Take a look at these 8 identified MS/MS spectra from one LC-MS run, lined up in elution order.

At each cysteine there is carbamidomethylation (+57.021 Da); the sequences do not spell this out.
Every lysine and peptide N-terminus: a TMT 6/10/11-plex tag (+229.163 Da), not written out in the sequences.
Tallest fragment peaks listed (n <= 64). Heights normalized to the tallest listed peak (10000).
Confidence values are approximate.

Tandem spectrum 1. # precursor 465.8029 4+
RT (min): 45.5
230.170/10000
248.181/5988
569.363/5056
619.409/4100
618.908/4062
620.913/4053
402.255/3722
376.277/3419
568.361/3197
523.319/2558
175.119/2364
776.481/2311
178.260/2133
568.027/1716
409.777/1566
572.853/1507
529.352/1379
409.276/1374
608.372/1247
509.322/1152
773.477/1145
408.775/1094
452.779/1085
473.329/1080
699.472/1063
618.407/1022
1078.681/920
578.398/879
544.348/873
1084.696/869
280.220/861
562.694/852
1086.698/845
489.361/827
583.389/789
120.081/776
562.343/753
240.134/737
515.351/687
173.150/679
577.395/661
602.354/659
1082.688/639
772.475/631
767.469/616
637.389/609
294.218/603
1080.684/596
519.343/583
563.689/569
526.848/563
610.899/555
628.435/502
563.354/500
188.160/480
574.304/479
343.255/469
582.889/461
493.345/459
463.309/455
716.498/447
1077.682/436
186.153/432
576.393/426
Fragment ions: 175.119: y1 | 230.170: cleaved tag | 294.218: b1++ | 402.255: b3++ | 515.351: y2-NH3 | 523.319: b5++ | 529.352: y7++ | 562.694: b9+++ | 572.853: b6++ | 608.372: b7++ | 628.435: y3-NH3 | 637.389: y9++ | 699.472: y4-NH3 | 716.498: y4
ID: KTDEIVALKR [almost certain]

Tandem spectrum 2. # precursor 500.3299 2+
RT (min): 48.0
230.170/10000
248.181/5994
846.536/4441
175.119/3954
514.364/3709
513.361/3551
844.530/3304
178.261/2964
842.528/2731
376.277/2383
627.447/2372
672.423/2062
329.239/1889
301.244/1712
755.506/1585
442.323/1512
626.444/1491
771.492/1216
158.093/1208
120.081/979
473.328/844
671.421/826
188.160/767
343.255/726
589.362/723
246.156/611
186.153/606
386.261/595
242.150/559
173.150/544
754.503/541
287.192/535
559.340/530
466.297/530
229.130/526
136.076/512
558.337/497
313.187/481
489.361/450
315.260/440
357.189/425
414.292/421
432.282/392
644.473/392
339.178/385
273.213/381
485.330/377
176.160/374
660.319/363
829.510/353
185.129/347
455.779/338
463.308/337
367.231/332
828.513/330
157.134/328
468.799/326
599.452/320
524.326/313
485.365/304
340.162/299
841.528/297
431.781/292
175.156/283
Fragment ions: 158.093: y1-NH3 | 175.119: y1 | 229.130: y2-NH3 | 230.170: cleaved tag | 246.156: y2 | 301.244: a1 | 313.187: internal-AIQ | 329.239: b1 | 357.189: y3-NH3 | 442.323: b2 | 485.365: a3 | 513.361: b3 | 558.337: y5 | 626.444: b4 | 671.421: y6 | 754.503: b5
ID: VLAIQAR [almost certain]
Protein: non-specific serine/threonine protein kinase (Srpk2, A0A9J7KEI1) | Position in protein: 6-12

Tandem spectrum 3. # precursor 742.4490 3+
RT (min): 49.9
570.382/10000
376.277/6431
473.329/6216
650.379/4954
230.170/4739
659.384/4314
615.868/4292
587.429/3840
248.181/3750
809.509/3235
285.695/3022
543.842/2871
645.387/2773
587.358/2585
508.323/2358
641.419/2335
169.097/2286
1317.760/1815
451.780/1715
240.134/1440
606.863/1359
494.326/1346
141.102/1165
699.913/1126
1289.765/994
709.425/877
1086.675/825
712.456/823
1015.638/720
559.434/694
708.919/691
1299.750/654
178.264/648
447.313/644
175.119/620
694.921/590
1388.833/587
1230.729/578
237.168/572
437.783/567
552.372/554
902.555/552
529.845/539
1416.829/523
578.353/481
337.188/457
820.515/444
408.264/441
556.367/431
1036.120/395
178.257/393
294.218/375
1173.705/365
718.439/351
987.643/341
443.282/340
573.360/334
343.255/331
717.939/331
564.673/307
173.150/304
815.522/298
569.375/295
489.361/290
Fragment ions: 141.102: internal-PA-CO | 169.097: internal-PA | 230.170: cleaved tag | 237.168: y2++ | 240.134: internal-PAA | 285.695: y3++ | 294.218: b1++ | 337.188: internal-PAAP | 376.277: y1 | 408.264: b3++ | 451.780: b4++ | 473.329: y2 | 508.323: b5++ | 543.842: b6++ | 552.372: y3-H2O | 559.434: a1 | 570.382: y3 | 578.353: b7-H2O++ | 587.358: b7++ | 587.429: b1 | 606.863: b8-H2O++ | 615.868: b8++ | 641.419: y4 | 650.379: b9-H2O++ | 659.384: b9++ | 699.913: b10-H2O++ | 708.919: b10++ | 709.425: b10++ M+1 | 712.456: y5 | 809.509: y6 | 815.522: b3 | 902.555: b4 | 987.643: a5 | 1015.638: b5 | 1086.675: b6 | 1173.705: b7 | 1230.729: b8 | 1289.765: a9 | 1299.750: b9-H2O | 1317.760: b9 | 1388.833: a10 | 1416.829: b10
ID: KPMSLASGSVPAAPPK [almost certain]

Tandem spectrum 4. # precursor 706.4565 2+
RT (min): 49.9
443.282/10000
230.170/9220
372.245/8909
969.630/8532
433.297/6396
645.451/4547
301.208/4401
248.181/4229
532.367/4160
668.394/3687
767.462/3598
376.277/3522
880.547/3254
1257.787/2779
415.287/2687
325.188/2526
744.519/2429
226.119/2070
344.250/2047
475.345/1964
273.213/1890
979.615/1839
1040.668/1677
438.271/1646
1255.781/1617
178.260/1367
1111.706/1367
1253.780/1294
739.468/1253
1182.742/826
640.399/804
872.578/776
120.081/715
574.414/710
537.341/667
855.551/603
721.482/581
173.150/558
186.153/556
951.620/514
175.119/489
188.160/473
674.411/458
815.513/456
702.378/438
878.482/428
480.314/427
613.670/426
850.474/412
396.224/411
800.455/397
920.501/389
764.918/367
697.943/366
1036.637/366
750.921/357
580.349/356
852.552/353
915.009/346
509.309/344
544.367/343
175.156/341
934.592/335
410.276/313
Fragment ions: 226.119: internal-PQ | 230.170: cleaved tag | 273.213: a1 | 301.208: b1 | 325.188: internal-PQV | 344.250: a2 | 372.245: b2 | 376.277: y1 | 396.224: internal-APQV | 415.287: a3 | 433.297: y2 | 438.271: internal-PQVL | 443.282: b3 | 532.367: y3 | 537.341: internal-PQVLV | 640.399: a5 | 645.451: y4 | 668.394: b5 | 697.943: p-NH3++ | 739.468: a6 | 744.519: y5 | 767.462: b6 | 852.552: a7 | 855.551: y6-NH3 | 872.578: y6 | 880.547: b7 | 951.620: a8 | 969.630: y7 | 979.615: b8 | 1036.637: b9 | 1040.668: y8 | 1111.706: y9
ID: AAAPQVLVGK [almost certain]
Protein: NADH dehydrogenase [ubiquinone] flavoprotein 3, mitochondrial (Ndufv3, G3HLE5) | Position in protein: 338-347

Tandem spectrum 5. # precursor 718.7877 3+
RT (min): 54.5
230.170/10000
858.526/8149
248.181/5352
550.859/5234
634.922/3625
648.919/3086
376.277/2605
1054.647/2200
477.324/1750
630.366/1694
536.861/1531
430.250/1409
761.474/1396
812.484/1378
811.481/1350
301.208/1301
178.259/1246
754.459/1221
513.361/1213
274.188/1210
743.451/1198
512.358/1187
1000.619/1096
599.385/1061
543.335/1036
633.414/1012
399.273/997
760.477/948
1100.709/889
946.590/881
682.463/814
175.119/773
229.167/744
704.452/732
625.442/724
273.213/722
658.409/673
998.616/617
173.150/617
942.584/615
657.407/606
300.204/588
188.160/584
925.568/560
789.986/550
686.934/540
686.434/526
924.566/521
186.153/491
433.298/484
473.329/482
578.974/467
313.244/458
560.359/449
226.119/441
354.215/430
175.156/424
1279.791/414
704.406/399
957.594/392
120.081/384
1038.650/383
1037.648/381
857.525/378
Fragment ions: 226.119: internal-PGA | 230.170: cleaved tag | 273.213: a1 | 301.208: b1 | 376.277: y1 | 430.250: b2 | 477.324: y2 | 543.335: b3 | 550.859: b6++ | 599.385: b7++ | 630.366: b4 | 633.414: y4 | 648.919: b8++ | 686.434: y5-H2O | 704.452: y5 | 743.451: b5 | 761.474: y6 | 789.986: b12++ | 858.526: y7 | 957.594: y8 | 1054.647: y9 | 1100.709: b6
ID: AELSLKPVPGAGVTK [almost certain]
Protein: Zinc finger CCCH domain-containing protein 7A isoform X1 (Zc3h7a, A0A9J7GAP7) | Position in protein: 181-195

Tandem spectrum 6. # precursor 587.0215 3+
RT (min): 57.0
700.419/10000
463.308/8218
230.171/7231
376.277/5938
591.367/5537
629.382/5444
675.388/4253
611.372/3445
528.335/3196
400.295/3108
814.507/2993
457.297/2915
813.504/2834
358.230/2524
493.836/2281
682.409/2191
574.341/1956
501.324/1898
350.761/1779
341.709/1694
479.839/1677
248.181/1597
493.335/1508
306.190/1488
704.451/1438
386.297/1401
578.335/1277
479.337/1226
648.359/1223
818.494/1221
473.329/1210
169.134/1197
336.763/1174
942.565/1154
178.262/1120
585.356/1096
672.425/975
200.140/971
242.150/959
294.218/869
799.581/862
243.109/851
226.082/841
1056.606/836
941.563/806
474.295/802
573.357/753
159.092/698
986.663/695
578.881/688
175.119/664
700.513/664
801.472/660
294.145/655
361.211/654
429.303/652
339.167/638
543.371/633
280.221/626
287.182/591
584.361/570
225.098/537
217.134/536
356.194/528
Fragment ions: 230.171: cleaved tag | 242.150: internal-LQ | 243.109: internal-QN | 287.182: y3-H2O++ | 356.194: internal-LQN | 358.230: b1 | 376.277: y1 | 429.303: a2 | 457.297: b2 | 463.308: y2 | 528.335: b3 | 573.357: y3-H2O | 574.341: y3-NH3 | 591.367: y3 | 611.372: b4-H2O | 629.382: b4 | 672.425: a5 | 682.409: b5-H2O | 700.419: b5 | 704.451: y4 | 801.472: y5-NH3 | 813.504: b6 | 818.494: y5 | 941.563: b7
ID: QVATALQNLQSK [almost certain]

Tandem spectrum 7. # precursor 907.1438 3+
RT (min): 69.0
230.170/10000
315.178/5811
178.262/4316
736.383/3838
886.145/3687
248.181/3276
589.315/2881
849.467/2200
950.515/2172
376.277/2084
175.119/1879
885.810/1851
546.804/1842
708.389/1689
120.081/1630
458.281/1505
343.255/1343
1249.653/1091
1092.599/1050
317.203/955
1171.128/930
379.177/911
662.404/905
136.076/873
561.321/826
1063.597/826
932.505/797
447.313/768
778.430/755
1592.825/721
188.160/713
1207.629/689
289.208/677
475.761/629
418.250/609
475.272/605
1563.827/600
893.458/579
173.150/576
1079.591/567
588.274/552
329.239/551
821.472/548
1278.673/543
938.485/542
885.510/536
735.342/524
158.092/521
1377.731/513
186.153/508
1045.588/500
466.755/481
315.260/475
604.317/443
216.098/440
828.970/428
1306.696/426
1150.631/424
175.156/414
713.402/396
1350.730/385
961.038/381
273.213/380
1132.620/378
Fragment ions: 120.081: Imm-F | 158.092: y1-NH3 | 175.119: y1 | 230.170: cleaved tag | 289.208: a1 | 315.178: y3-CH4SO | 317.203: b1 | 379.177: y3 | 418.250: b2 | 475.272: b3 | 561.321: a4 | 588.274: y6-CH4SO | 589.315: b4 | 708.389: a5 | 735.342: y7-CH4SO | 736.383: b5 | 821.472: a6 | 849.467: b6 | 885.810: p-CH4SO+++ | 886.145: p-CH4SO+++ M+1 | 932.505: b7-H2O | 950.515: b7 | 961.038: b14++ | 1045.588: b8-H2O | 1063.597: b8 | 1092.599: y8-CH4SO | 1132.620: b9-H2O | 1150.631: b9 | 1171.128: b18++ | 1207.629: y9-CH4SO | 1306.696: y10-CH4SO | 1377.731: y11-CH4SO | 1563.827: b13 | 1592.825: y13-CH4SO
ID: STGNFLTLSQAVDKFSADGM[Oxidation]R [almost certain]

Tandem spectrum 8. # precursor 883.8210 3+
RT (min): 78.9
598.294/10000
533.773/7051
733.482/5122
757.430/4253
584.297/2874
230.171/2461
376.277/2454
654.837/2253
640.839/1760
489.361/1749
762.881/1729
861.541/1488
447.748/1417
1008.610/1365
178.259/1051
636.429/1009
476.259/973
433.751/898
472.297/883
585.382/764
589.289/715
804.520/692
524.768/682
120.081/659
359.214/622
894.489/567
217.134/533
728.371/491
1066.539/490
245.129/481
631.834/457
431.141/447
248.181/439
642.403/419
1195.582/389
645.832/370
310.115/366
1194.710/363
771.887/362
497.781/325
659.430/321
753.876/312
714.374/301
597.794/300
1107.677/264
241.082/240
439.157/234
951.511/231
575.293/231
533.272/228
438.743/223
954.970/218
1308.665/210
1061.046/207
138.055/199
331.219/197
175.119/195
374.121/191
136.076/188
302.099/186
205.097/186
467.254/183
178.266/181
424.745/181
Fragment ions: 120.081: Imm-F | 205.097: internal-FG | 217.134: internal-PF-CO | 230.171: cleaved tag | 245.129: internal-PF | 302.099: internal-GDE | 310.115: internal-GDH | 331.219: a1 | 359.214: b1 | 376.277: y1 | 438.743: b6-H2O++ | 439.157: internal-HGDE | 447.748: b6++ | 467.254: b7-H2O++ | 472.297: b2 | 476.259: b7++ | 489.361: y2 | 524.768: b8-H2O++ | 533.773: b8++ | 585.382: b3 | 589.289: b9-H2O++ | 598.294: b9++ | 636.429: y3 | 642.403: b4 | 645.832: b10-H2O++ | 654.837: b10++ | 728.371: b11++ | 733.482: y4 | 757.430: b5 | 762.881: b12-H2O++ | 771.887: b12++ | 804.520: y5 | 861.541: y6 | 894.489: b6 | 951.511: b7 | 1008.610: y7 | 1066.539: b8 | 1107.677: y8 | 1194.710: y9 | 1195.582: b9 | 1308.665: b10
ID: EIIGDHGDEIFSVFGAPFLK [almost certain]

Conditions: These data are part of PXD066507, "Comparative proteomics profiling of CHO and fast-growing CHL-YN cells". Species sampled: Cricetulus griseus. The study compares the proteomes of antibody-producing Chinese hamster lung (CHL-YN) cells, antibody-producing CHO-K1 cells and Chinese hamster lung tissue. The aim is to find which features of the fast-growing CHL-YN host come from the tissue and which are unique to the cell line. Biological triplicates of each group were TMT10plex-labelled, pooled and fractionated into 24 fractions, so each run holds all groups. Recorded for this sample: tmt channels: CHO-K1-IgG cells, CHL-YN-IgG cells, lung tissue (triplicates); fraction: 24. Digestion: trypsin. Fragmentation by HCD; spectra measured on Orbitrap Fusion Lumos.